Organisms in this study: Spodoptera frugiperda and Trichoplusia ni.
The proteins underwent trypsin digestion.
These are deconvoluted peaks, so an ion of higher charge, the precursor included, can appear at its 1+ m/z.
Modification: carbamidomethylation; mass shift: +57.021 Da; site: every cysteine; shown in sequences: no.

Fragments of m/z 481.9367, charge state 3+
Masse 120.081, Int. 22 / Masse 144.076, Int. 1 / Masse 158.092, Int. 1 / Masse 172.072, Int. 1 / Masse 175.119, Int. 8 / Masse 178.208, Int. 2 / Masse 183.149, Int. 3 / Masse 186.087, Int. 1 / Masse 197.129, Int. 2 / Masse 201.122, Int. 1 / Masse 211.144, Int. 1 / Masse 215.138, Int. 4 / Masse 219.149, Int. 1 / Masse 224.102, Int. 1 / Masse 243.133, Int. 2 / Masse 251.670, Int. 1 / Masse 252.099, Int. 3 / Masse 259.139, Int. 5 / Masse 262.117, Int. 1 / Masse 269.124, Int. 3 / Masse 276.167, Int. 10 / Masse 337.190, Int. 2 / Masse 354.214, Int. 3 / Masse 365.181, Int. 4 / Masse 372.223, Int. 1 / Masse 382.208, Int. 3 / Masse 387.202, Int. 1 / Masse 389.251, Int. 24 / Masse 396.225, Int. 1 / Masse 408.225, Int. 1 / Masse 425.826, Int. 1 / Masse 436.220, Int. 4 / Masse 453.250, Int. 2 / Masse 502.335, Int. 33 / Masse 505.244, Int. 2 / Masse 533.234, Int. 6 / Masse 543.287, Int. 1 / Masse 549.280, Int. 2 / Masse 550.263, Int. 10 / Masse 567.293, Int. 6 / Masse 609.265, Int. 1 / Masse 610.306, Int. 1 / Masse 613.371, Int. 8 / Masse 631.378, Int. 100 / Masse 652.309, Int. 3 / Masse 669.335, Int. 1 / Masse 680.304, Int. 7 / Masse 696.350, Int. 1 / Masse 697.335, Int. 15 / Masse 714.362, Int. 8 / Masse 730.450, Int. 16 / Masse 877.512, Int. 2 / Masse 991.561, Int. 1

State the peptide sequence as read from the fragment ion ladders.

Precursor record: m/z 481.9367 | charge 3+ | neutral mass 1442.788 Da.

y series, C-terminal end first, starting from the mass of water plus a proton (19.018):
y1 175.119: +156.101 = R
y2 276.167: +101.048 = T
y3 389.251: +113.084 = L/I
y4 502.335: +113.084 = L/I
y5 631.378: +129.043 = E
y6 730.450: +99.072 = V
y7 877.512: +147.062 = F
y8 991.561: +114.049 = N
Intact peptide (MH+) less the final y ion: 452.23 = unidentified residues

Series: b; read from: N-terminus; start: a proton (1.007):
b2 172.072: +171.065 = perhaps G + N (order unknown)
b3 269.124: +97.052 = P
b4 382.208: +113.084 = L/I
b5 453.250: +71.042 = A
b6 567.293: +114.043 = N
b7 714.362: +147.069 = F

These singly charged ions give only part of the sequence: <gap 171.065>PLANFVELLTR. Read L as L or I.

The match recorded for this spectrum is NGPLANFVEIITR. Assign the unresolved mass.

171.065: NG, 171.064 by calculation
Total: 1442.788 Da calculated, 1442.788 Da from the precursor.

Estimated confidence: 0.99
Peaks accounted for: 631.378 y5; 502.335 y4; 389.251 y3; 120.081 imm. F; 730.450 y6; 697.335 b7-NH3; 550.263 b6-NH3; 276.167 y2; 175.119 y1; 613.371 y5-H2O; 714.362 b7; 567.293 b6; 259.139 y2-NH3; 436.220 b5-NH3; 215.138 int. IT; 365.181 b4-NH3; 354.214 a4; 269.124 b3; 382.208 b4; 252.099 b3-NH3; 183.149 int. PL-CO; 549.280 b6-H2O; 197.129 int. IT-H2O; 877.512 y7; 453.250 b5; 243.133 int. EI; 158.092 y1-NH3; 991.561 y8; 144.076 a2; 372.223 y3-NH3; 172.072 b2; 396.225 int. PLAN; 211.144 int. PL; 262.117 int. NF; 696.350 b7-H2O; 251.670 y4++; 186.087 int. AN